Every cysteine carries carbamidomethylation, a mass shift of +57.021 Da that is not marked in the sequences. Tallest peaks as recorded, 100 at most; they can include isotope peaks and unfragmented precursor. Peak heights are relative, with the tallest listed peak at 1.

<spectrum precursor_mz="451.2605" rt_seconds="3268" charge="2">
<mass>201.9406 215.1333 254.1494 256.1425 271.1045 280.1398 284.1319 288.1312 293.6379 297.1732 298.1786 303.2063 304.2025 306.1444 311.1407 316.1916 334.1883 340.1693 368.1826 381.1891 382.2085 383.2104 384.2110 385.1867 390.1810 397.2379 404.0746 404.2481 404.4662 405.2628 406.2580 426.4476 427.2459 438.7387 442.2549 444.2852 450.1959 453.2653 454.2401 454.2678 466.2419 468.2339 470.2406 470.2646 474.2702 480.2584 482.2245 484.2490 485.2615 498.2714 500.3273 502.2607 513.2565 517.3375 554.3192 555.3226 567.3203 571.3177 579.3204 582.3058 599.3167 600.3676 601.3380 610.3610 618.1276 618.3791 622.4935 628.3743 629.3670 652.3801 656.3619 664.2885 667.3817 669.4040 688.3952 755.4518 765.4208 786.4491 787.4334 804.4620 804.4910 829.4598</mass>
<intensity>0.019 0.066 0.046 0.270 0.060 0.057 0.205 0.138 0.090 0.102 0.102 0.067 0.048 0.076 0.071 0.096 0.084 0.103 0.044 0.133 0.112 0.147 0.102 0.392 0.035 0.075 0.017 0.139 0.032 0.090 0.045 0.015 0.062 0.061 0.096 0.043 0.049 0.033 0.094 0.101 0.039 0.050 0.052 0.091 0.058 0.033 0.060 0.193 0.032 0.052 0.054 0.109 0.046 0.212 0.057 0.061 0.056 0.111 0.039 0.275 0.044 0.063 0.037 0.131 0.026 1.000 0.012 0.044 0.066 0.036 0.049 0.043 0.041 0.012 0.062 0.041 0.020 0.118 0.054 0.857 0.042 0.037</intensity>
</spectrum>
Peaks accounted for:
mz,ion
303.2063,y3 +VGK
404.2481,y4 +T
517.3375,y5 +L
618.3791,y6 +T
804.4620,y7 +W
385.1867,b3 +PWT
498.2714,b4 +L
599.3167,b5 +T
600.3676,y6-H2O
786.4491,y7-H2O
787.4334,y7-NH3
480.2584,b4-H2O
256.1425,a2
442.2549,p-H2O²⁺
Candidate sequences: {"PWTLTVGK": "almost certain"}
Modifications: none
Precursor mass error: -0.5 ppm
Explained intensity: 42%
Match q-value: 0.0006
Protein match: Hypothetical lipoprotein (Fjoh_0405, A5FMX3)
Position in protein: 144-151
Taxon: Flavobacterium johnsoniae
Observed mass: 900.506 Da
Specificity: one end was not made by the enzyme
Residues whose order the peaks leave open: V6-K8

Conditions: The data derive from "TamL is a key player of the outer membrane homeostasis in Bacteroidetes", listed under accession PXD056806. Sample species: Flavobacterium johnsoniae. Experimental condition: medium: CYE medium. Digestion enzyme: trypsin. The peptides were measured on timsTOF Pro.